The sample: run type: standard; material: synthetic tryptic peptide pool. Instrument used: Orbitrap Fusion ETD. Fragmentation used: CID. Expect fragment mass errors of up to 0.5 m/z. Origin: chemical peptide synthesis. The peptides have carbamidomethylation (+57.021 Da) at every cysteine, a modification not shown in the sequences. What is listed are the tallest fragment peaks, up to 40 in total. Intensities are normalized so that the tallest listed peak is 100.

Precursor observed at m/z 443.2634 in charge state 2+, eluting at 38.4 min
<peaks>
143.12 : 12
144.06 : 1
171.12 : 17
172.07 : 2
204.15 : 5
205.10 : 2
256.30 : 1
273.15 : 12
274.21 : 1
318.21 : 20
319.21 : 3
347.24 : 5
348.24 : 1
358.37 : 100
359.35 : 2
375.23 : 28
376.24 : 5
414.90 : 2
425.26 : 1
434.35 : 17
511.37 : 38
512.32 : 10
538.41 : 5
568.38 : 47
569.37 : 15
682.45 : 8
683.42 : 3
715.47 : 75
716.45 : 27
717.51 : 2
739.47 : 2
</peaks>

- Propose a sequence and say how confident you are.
  1. GLFGPPIGK - 0.99

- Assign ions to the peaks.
  143.12 → a2
171.12 → b2
204.15 → y2
318.21 → b3
347.24 → a4
358.37 → y7++
375.23 → b4
376.24 → b4 13C
434.35 → prec-H2O++
511.37 → y5
512.32 → y5 13C
568.38 → y6
569.37 → b6
682.45 → b7
683.42 → b7 13C
715.47 → y7
716.45 → y7 13C
739.47 → b8

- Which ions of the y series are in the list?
  y2, y5, y6 and y7.

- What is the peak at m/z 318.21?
  The identity of the m/z 318.21 peak is b3: the first 3 residues (GLF), charge 1+.